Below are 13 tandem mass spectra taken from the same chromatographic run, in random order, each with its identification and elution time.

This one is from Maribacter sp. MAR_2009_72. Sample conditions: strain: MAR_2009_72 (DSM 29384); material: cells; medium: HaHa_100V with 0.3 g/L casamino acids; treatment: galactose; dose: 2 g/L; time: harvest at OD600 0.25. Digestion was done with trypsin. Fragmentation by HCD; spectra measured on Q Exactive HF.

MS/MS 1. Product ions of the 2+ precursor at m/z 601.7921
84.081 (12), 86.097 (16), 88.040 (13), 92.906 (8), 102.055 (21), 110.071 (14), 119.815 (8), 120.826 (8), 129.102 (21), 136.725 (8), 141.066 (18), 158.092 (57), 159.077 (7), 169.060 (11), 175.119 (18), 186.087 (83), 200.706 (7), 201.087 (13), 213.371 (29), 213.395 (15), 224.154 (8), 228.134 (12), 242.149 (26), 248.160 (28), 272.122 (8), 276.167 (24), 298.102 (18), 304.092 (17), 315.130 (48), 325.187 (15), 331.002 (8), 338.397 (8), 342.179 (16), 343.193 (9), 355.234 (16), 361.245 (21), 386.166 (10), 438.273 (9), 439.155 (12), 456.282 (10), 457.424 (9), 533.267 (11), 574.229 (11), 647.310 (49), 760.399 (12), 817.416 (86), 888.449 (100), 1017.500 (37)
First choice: NAEAGINQETR (prob. 0.99)
Peak assignments: 175.12 = y1, 276.17 = y2, 533.27 = y4, 647.31 = y5, 760.40 = y6, 817.42 = y7, 888.45 = y8, 1017.50 = y9, 186.09 = b2, 315.13 = b3, 386.17 = b4, 169.06 = b2-NH3, 298.10 = b3-NH3, 158.09 = a2, 201.09 = int(AE), 228.13 = int(IN), 242.15 = int(AGI), 272.12 = int(AEA), 86.10 = imm. L/I, 102.06 = imm. E
Elution time: 17.8 minutes

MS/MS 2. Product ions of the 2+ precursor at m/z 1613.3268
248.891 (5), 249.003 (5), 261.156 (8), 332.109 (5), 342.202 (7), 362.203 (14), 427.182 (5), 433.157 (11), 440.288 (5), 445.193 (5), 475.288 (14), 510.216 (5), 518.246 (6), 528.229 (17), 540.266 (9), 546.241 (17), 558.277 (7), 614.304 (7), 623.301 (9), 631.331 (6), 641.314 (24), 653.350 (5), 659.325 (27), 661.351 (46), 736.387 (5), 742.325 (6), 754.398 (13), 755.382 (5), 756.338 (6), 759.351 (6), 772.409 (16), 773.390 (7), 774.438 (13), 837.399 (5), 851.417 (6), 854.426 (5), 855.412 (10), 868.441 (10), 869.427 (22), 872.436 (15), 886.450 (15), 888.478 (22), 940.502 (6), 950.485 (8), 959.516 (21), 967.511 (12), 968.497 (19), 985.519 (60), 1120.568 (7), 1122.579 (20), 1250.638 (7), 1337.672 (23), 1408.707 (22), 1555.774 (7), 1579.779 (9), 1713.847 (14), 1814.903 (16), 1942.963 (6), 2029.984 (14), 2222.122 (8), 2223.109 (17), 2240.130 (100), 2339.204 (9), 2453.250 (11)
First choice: TSEDLLLNVPLSQTTGFASQYANIGELTNK at M+1 (prob. 0.90)
Peak assignments: 261.16 = y2, 362.20 = y3, 475.29 = y4, 661.35 = y6, 774.44 = y7, 888.48 = y8, 959.52 = y9, 1122.58 = y10, 1250.64 = y11, 1337.67 = y12, 1408.71 = y13, 1555.77 = y14, 1713.85 = y16, 1814.90 = y17, 1942.96 = y18, 2029.98 = y19, 2240.13 = y21, 1120.57 = y21²⁺, 2339.20 = y22, 2453.25 = y23, 433.16 = b4, 546.24 = b5, 659.33 = b6, 772.41 = b7, 886.45 = b8, 985.52 = b9, 2222.12 = y21-H2O, 2223.11 = y21-NH3, 528.23 = b5-H2O, 641.31 = b6-H2O, 754.40 = b7-H2O, 868.44 = b8-H2O, 869.43 = b8-NH3, 967.51 = b9-H2O, 968.50 = b9-NH3, 518.25 = a5, 631.33 = a6, 332.11 = int(SED), 342.20 = int(DLL), 440.29 = int(LLNV), 445.19 = int(SEDL)
Elution time: 79.1 minutes

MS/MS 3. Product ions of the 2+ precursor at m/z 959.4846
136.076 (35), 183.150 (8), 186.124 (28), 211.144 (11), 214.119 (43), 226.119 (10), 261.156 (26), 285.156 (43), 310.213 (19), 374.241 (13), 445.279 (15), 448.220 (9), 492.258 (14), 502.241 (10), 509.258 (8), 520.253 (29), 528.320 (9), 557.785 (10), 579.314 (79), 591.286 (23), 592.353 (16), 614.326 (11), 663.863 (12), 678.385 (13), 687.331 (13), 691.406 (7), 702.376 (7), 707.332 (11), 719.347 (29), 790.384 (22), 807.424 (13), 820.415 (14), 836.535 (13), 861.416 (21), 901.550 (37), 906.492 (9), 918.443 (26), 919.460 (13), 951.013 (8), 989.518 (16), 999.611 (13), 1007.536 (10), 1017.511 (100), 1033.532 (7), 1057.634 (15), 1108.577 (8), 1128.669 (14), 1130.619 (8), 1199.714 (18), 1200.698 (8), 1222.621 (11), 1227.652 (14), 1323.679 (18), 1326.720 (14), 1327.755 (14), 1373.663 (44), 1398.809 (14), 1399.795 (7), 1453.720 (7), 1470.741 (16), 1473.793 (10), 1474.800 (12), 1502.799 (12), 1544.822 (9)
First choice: NVAYFTNTTVEVPFSTK (prob. 0.99)
Peak assignments: 579.31 = y5, 678.39 = y6, 807.42 = y7, 906.49 = y8, 1007.54 = y9, 1108.58 = y10, 1222.62 = y11, 1323.68 = y12, 1470.74 = y13, 214.12 = b2, 285.16 = b3, 448.22 = b4, 989.52 = y9-H2O, 1453.72 = y13-NH3, 186.12 = a2, 136.08 = imm. Y
Elution time: 61.9 minutes

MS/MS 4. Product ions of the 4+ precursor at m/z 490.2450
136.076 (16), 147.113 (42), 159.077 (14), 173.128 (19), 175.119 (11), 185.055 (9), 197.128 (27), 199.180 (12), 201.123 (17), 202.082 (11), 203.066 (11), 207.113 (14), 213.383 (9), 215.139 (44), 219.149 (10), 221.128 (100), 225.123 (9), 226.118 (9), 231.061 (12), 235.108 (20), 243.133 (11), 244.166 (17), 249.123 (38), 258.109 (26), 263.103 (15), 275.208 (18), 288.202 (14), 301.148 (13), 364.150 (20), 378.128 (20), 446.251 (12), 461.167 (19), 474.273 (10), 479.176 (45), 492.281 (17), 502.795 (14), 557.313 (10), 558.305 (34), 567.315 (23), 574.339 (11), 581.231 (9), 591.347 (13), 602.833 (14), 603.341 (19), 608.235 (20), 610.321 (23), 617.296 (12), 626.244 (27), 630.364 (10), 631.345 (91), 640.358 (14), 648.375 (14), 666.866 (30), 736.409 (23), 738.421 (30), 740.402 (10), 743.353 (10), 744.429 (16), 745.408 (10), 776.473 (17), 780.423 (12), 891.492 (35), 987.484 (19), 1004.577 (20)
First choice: TFDDFAGAEIDKEMLKK (prob. 0.99)
Peak assignments: 147.11 = y1, 275.21 = y2, 648.38 = y5, 776.47 = y6, 891.49 = y7, 446.25 = y7²⁺, 1004.58 = y8, 502.80 = y8²⁺, 567.32 = y9²⁺, 602.83 = y10²⁺, 631.35 = y11²⁺, 666.87 = y12²⁺, 740.40 = y13²⁺, 249.12 = b2, 364.15 = b3, 479.18 = b4, 626.24 = b5, 630.36 = y5-H2O, 558.31 = y9-H2O²⁺, 461.17 = b4-H2O, 608.24 = b5-H2O, 221.13 = a2, 203.07 = int(DD-CO), 215.14 = int(EI-CO), 225.12 = int(EI-H2O), 231.06 = int(DD), 235.11 = int(FD-CO), 243.13 = int(EI), 258.11 = int(GAE), 263.10 = int(FD), 378.13 = int(FDD)
Elution time: 54.6 minutes

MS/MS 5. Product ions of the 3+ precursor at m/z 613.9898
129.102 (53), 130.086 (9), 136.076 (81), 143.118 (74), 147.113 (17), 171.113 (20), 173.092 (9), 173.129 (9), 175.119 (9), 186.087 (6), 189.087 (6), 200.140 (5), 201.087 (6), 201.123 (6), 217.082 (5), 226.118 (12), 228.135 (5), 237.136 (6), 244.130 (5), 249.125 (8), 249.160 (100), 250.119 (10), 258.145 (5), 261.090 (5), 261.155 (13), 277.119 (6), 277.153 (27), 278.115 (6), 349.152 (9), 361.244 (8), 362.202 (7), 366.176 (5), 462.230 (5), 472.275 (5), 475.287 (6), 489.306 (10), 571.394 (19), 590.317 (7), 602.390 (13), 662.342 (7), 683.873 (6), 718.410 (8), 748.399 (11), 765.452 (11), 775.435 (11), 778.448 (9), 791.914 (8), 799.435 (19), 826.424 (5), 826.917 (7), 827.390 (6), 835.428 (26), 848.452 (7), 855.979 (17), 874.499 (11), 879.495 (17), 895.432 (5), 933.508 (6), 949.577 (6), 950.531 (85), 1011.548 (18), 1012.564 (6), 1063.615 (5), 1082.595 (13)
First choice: GISSENGIAHVLNSSLNK (prob. 0.99)
Peak assignments: 147.11 = y1, 261.16 = y2, 662.34 = y6, 775.44 = y7, 874.50 = y8, 1011.55 = y9, 1082.60 = y10, 683.87 = y13²⁺, 748.40 = y14²⁺, 791.91 = y15²⁺, 835.43 = y16²⁺, 171.11 = b2, 258.15 = b3, 129.10 = y1-H2O, 130.09 = y1-NH3, 244.13 = y2-NH3, 826.42 = y16-H2O²⁺, 826.92 = y16-NH3²⁺, 143.12 = a2
Looks chimeric with: YIANYIQTLK, 2+, precursor 613.84. Ions: 277.15 = b2, 361.24 = y3, 489.31 = y4, 602.39 = y5, 765.45 = y6, 879.50 = y7, 950.53 = y8, 1063.62 = y9
Elution time: 47.3 minutes

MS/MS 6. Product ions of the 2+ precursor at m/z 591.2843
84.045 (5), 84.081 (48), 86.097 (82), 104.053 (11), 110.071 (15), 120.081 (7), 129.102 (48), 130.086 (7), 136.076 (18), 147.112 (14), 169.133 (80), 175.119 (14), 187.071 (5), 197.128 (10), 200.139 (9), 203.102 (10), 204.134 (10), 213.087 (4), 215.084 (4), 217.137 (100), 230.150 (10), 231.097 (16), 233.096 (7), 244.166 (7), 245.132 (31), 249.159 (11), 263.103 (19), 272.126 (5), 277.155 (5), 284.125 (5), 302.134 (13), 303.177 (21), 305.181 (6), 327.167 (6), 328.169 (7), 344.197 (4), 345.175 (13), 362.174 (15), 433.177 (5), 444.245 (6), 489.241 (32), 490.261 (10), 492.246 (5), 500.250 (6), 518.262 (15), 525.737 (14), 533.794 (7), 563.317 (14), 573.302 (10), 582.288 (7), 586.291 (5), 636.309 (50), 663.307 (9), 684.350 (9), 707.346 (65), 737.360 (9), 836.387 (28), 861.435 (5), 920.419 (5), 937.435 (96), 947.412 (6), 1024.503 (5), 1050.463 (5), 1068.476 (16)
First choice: IMTEAFGEQR (prob. 0.99)
Peak assignments: 175.12 = y1, 303.18 = y2, 489.24 = y4, 636.31 = y5, 707.35 = y6, 836.39 = y7, 937.44 = y8, 1068.48 = y9, 245.13 = b2, 345.18 = y6-H2O²⁺, 1050.46 = y9-H2O, 525.74 = y9-H2O²⁺, 328.17 = b3-H2O, 217.14 = a2, 187.07 = int(GE), 203.10 = int(TE-CO), 213.09 = int(TE-H2O), 215.08 = int(MT-H2O), 231.10 = int(TE), 233.10 = int(MT), 284.13 = int(TEA-H2O), 302.13 = int(TEA), 433.18 = int(MTEA), 84.05 = imm. E-H2O, 86.10 = imm. L/I, 104.05 = imm. M, 120.08 = imm. F
Elution time: 37.6 minutes

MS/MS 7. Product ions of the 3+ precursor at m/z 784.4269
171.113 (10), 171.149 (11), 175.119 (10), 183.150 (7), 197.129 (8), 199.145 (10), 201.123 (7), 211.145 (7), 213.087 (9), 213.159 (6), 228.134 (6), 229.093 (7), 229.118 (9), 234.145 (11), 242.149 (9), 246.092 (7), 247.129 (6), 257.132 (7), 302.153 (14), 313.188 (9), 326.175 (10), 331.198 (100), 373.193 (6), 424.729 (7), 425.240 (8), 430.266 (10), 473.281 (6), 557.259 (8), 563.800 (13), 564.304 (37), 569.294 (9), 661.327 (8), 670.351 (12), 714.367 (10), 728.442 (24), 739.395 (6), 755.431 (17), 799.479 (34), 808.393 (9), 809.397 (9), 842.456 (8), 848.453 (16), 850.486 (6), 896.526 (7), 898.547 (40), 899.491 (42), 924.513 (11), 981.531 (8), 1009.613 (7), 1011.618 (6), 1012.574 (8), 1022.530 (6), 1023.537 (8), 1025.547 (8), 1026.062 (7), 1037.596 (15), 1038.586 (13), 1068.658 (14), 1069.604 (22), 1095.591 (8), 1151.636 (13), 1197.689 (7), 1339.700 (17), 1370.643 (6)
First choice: GLMAQGRPIINMGIGSPDLVPSK (prob. 0.99)
Peak assignments: 234.15 = y2, 331.20 = y3, 430.27 = y4, 755.43 = y7, 842.46 = y8, 899.49 = y9, 1012.57 = y10, 1069.60 = y11, 1025.55 = y20²⁺, 171.11 = b2, 302.15 = b3, 373.19 = b4, 714.37 = b7, 924.51 = b9, 1037.60 = b10, 1151.64 = b11, 1339.70 = b13, 670.35 = b13²⁺, 313.19 = y3-H2O, 981.53 = y19-NH3²⁺, 183.15 = int(PI-CO), 197.13 = int(VP), 201.12 = int(DL-CO), 211.15 = int(PI), 213.09 = int(PD), 213.16 = int(LV), 228.13 = int(IN), 229.12 = int(DL), 246.09 = int(NM), 425.24 = int(PDLV)
Elution time: 58.9 minutes

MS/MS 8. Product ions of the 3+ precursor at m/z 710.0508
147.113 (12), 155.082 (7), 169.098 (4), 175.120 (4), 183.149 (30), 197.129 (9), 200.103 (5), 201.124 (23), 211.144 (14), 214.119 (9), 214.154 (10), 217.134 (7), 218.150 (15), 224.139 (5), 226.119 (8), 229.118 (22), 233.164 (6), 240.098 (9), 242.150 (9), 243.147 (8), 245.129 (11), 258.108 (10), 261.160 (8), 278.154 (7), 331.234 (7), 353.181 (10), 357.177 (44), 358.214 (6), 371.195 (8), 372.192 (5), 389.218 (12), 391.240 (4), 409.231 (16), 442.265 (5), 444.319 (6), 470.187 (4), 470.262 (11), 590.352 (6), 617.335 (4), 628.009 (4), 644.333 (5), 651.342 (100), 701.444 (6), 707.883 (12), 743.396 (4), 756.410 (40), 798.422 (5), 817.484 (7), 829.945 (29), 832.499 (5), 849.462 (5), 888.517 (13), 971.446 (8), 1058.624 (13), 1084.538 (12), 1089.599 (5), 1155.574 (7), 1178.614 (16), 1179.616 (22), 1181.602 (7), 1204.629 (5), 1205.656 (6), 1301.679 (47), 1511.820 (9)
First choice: VEQLFPLPDEQMKEIIAK (prob. 0.99)
Peak assignments: 147.11 = y1, 218.15 = y2, 331.23 = y3, 444.32 = y4, 832.50 = y7, 1089.60 = y9, 1204.63 = y10, 1301.68 = y11, 651.34 = y11²⁺, 707.88 = y12²⁺, 1511.82 = y13, 756.41 = y13²⁺, 829.95 = y14²⁺, 229.12 = b2, 357.18 = b3, 470.26 = b4, 617.34 = b5, 201.12 = a2, 442.27 = a4, 183.15 = int(PL-CO), 211.14 = int(PL), 214.15 = int(QL-CO), 217.13 = int(FP-CO), 233.16 = int(LF-CO), 240.10 = int(EQ-H2O), 242.15 = int(QL), 245.13 = int(FP), 258.11 = int(EQ), 261.16 = int(LF), 353.18 = int(EQL-H2O), 358.21 = int(LFP), 371.20 = int(EQL), 389.22 = int(QLF), 470.19 = int(PDEQ)
Elution time: 67.5 minutes

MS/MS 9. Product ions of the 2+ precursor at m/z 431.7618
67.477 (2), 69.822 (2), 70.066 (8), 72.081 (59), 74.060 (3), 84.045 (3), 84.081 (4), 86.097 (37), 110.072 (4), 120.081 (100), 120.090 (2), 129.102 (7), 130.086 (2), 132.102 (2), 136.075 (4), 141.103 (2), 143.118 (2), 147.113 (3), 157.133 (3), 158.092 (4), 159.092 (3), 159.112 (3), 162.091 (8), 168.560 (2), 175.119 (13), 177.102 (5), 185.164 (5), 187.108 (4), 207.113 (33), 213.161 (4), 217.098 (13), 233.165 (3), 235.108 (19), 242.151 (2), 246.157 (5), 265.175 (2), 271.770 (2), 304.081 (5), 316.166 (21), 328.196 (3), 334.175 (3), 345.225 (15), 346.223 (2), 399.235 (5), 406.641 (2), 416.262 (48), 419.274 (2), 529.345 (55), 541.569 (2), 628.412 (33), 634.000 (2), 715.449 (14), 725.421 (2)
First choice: FSVLAGLR (prob. 0.99)
Peak assignments: 175.12 = y1, 345.23 = y3, 416.26 = y4, 529.35 = y5, 265.18 = y5²⁺, 628.41 = y6, 715.45 = y7, 235.11 = b2, 334.18 = b3, 158.09 = y1-NH3, 328.20 = y3-NH3, 399.24 = y4-NH3, 217.10 = b2-H2O, 316.17 = b3-H2O, 207.11 = a2, 159.11 = int(SV-CO), 185.16 = int(VL-CO), 187.11 = int(SV), 213.16 = int(VL), 242.15 = int(LAG), 72.08 = imm. V, 86.10 = imm. L/I, 120.08 = imm. F
Elution time: 51.3 minutes

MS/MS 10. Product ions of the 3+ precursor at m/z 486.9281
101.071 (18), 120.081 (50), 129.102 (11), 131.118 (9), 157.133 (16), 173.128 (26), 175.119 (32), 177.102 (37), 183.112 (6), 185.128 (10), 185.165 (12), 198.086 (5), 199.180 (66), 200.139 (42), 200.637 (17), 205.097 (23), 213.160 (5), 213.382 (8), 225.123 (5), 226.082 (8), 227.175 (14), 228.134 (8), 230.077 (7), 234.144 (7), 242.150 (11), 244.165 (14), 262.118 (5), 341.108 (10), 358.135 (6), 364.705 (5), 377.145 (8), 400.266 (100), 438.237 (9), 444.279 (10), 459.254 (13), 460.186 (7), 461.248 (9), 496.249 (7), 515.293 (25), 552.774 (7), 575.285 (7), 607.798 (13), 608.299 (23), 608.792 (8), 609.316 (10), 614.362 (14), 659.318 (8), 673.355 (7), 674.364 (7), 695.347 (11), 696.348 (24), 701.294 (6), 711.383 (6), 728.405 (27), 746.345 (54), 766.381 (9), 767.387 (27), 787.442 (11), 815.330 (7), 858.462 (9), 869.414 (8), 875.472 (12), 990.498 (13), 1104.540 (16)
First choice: ILQNDFNVDPKR (prob. 0.99)
Peak assignments: 175.12 = y1, 400.27 = y3, 200.64 = y3²⁺, 515.29 = y4, 614.36 = y5, 728.41 = y6, 364.71 = y6²⁺, 875.47 = y7, 438.24 = y7²⁺, 990.50 = y8, 1104.54 = y9, 552.77 = y9²⁺, 227.18 = b2, 711.38 = y6-NH3, 607.80 = y10-H2O²⁺, 199.18 = a2, 230.08 = int(ND), 242.15 = int(LQ), 262.12 = int(FN), 358.14 = int(QND), 377.15 = int(NDF), 101.07 = imm. Q, 120.08 = imm. F
Elution time: 36.5 minutes

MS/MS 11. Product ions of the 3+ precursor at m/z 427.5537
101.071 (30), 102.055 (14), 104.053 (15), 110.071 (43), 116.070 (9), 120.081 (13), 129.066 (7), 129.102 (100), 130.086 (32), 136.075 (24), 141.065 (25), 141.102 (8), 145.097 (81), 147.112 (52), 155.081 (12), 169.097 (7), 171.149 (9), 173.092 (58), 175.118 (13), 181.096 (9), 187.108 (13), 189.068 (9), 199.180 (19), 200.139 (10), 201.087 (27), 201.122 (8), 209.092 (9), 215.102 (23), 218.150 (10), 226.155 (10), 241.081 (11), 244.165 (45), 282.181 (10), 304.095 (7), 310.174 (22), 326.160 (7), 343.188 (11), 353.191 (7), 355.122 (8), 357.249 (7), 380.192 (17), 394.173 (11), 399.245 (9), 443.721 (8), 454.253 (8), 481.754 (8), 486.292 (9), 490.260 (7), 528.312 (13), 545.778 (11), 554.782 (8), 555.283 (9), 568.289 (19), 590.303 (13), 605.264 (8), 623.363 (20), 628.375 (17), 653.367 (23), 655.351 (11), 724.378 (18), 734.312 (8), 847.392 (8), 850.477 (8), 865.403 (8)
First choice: TAEENIHELPK (prob. 0.99)
Peak assignments: 147.11 = y1, 244.17 = y2, 357.25 = y3, 486.29 = y4, 850.48 = y7, 490.26 = y8²⁺, 554.78 = y9²⁺, 590.30 = y10²⁺, 173.09 = b2, 129.10 = y1-H2O, 130.09 = y1-NH3, 226.16 = y2-H2O, 481.75 = y8-NH3²⁺, 545.78 = y9-H2O²⁺, 155.08 = b2-H2O, 145.10 = a2, 380.19 = int(IHE), 102.06 = imm. E, 110.07 = imm. H, 555.28 = y9²⁺ 13C
Elution time: 25.5 minutes

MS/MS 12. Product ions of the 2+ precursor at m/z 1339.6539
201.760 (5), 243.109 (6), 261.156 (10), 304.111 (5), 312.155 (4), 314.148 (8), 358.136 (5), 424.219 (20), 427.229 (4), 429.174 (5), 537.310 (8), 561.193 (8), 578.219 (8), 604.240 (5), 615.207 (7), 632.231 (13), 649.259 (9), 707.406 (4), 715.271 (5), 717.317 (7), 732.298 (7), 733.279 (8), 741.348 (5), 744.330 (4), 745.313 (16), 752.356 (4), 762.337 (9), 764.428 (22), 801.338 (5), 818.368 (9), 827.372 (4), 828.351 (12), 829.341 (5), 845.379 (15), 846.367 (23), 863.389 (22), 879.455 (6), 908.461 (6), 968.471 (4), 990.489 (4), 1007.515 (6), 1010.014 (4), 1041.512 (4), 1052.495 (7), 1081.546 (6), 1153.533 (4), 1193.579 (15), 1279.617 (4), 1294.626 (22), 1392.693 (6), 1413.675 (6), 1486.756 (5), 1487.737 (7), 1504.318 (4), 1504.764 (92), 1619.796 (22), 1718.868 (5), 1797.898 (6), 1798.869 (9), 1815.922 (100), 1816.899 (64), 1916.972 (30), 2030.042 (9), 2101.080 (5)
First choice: GYDNQALTPVDPITGEQDGGLIYNK (prob. 0.99)
Peak assignments: 261.16 = y2, 424.22 = y3, 537.31 = y4, 707.41 = y6, 764.43 = y7, 879.46 = y8, 1007.52 = y9, 1193.58 = y11, 1294.63 = y12, 1504.76 = y14, 1619.80 = y15, 1718.87 = y16, 1815.92 = y17, 908.46 = y17²⁺, 1916.97 = y18, 2030.04 = y19, 2101.08 = y20, 578.22 = b5, 649.26 = b6, 762.34 = b7, 863.39 = b8, 990.49 = y9-NH3, 1486.76 = y14-H2O, 1487.74 = y14-NH3, 1797.90 = y17-H2O, 1798.87 = y17-NH3, 561.19 = b5-NH3, 632.23 = b6-NH3, 744.33 = b7-H2O, 745.31 = b7-NH3, 845.38 = b8-H2O, 846.37 = b8-NH3, 1041.51 = b10-H2O, 243.11 = int(NQ), 312.16 = int(PVD), 314.15 = int(NQA), 358.14 = int(DNQ), 427.23 = int(NQAL), 429.17 = int(DNQA)
Elution time: 65.2 minutes

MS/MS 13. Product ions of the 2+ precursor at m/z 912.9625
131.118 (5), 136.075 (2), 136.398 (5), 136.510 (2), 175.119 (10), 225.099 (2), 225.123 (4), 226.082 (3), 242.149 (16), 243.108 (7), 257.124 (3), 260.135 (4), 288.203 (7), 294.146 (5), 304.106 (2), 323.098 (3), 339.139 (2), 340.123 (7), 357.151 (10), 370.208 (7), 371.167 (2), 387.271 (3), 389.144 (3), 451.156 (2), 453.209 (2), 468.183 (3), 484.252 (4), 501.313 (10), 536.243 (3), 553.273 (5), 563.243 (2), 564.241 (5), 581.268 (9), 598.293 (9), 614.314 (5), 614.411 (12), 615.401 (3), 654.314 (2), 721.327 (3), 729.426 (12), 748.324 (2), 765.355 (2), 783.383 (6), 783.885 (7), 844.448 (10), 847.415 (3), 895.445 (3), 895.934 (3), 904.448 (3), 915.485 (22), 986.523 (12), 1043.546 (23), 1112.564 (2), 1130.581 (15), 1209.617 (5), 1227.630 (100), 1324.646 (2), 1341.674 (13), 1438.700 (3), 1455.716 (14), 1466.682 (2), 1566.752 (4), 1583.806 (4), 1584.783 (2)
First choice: LQQNNPSGAADDINVIR (prob. 0.99)
Peak assignments: 175.12 = y1, 288.20 = y2, 387.27 = y3, 501.31 = y4, 729.43 = y6, 844.45 = y7, 915.49 = y8, 986.52 = y9, 1043.55 = y10, 1130.58 = y11, 1227.63 = y12, 614.31 = y12²⁺, 1341.67 = y13, 1455.72 = y14, 242.15 = b2, 370.21 = b3, 484.25 = b4, 598.29 = b5, 1112.56 = y11-H2O, 1209.62 = y12-H2O, 1324.65 = y13-NH3, 1438.70 = y14-NH3, 1566.75 = y15-NH3, 783.38 = y15-H2O²⁺, 847.42 = y16-H2O²⁺, 225.12 = b2-NH3, 581.27 = b5-NH3, 765.36 = b7-NH3, 904.45 = precursor-NH3²⁺, 243.11 = int(QN), 257.12 = int(QQ), 357.15 = int(QNN), 371.17 = int(QQN), 783.89 = y15-H2O²⁺ 13C
Elution time: 40.6 minutes